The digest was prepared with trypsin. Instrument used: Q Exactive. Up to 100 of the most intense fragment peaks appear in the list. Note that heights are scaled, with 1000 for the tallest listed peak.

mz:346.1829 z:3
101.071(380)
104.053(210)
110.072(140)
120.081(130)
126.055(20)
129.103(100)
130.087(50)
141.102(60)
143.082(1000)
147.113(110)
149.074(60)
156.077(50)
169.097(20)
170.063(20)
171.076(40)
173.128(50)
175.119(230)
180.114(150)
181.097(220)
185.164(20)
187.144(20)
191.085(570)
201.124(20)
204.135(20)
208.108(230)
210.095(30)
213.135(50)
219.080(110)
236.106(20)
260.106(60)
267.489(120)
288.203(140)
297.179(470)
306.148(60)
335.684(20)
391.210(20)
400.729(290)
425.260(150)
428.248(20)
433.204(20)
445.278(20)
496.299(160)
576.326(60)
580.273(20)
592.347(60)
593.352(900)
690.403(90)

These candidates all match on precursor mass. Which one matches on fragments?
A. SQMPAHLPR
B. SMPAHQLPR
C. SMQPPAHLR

SMQPPAHLR, choice C.

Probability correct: 99%
Annotated peaks: 593.352 -> y5+, 191.085 -> a2+, 297.179 -> y5++, 101.071 -> immonium Q, 175.119 -> y1+, 104.053 -> immonium M, 496.299 -> y4+, 425.260 -> y3+, 110.072 -> immonium H, 288.203 -> y2+, 219.080 -> b2+, 690.403 -> y6+, 141.102 -> internal-PA-CO, 260.106 -> internal-MQ, 576.326 -> y5-NH3+, 213.135 -> y3++, 169.097 -> internal-PA